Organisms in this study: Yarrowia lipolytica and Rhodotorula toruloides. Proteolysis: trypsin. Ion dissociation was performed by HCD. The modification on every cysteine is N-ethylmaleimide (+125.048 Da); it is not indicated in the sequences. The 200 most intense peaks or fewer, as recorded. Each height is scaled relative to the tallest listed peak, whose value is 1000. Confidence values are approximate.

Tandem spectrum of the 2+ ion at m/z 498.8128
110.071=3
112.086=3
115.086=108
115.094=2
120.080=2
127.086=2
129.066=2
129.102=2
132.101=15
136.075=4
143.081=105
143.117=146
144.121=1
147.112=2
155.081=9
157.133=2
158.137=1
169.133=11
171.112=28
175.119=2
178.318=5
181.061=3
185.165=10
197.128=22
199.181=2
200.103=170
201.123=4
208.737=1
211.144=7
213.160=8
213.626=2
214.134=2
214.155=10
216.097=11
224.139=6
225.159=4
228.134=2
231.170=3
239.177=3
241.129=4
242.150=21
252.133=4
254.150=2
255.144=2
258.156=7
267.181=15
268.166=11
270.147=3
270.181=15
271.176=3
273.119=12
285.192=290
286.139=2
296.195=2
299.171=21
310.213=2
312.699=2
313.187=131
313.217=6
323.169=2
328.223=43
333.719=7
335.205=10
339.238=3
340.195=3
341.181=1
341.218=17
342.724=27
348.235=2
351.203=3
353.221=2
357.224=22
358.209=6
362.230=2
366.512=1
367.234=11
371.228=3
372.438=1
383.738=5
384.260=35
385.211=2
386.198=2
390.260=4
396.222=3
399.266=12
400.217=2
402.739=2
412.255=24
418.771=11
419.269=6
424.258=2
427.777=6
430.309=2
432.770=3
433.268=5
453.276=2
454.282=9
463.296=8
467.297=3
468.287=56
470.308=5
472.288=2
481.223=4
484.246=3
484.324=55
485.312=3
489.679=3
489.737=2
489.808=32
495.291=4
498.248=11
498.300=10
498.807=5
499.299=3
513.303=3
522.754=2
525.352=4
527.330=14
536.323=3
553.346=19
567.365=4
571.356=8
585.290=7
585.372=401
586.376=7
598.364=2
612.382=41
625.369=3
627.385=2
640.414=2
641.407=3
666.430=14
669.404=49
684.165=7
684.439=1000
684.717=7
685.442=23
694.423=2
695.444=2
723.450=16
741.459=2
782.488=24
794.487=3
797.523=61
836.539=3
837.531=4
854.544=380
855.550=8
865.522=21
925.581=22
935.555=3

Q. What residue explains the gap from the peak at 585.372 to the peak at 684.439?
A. Between the peaks lies a gap of 99.067, matching valine (V), for which the residue mass is 99.068.

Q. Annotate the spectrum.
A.
ion	m/z
Imm-R-NH3	112.086
a2+	115.086
internal AG	129.066
y1+	132.101
b2+	143.081
internal GI-CO	143.117
internal GI-CO isotope	144.121
internal PV-CO	169.133
internal GI	171.112
internal PV	197.128
b3+	200.103
internal VT	201.123
y2-H2O+	213.160
y2+	231.170
internal AGI	242.150
internal TR	258.156
internal GIV	270.181
a4+	285.192
y3-H2O+	310.213
b4+	313.187
y3+	328.223
y6-H2O++	333.719
b7++	335.205
internal AGIV	341.218
y6++	342.724
internal VTR	357.224
internal GIVT	371.228
a5+	384.260
y7-H2O++	390.260
y7++	399.266
b5+	412.255
y8-H2O++	418.771
y8-H2O++ isotope	419.269
b9-H2O++	424.258
y8++	427.777
b9++	433.268
y9++	463.296
y4-NH3+	467.297
internal IVTR	470.308
y4+	484.324
precursor-H2O++	489.808
b6-H2O+	495.291
b6+	513.303
y5-H2O+	567.365
y5+	585.372
y5+ isotope	586.376
a7+	641.407
y6-H2O+	666.430
b7+	669.404
y6+	684.439
y6+ isotope	685.442
y7+	797.523
y8-H2O+	836.539
a9+	837.531
y8+	854.544
y8+ isotope	855.550
b9+	865.522
y9+	925.581

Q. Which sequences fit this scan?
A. AAGIVTRPVL
Probability: 99%

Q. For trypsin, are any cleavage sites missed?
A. Missed sites: 0.

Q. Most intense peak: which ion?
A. m/z 684.439: y6+, the last 6 residues (VTRPVL), charge 1+.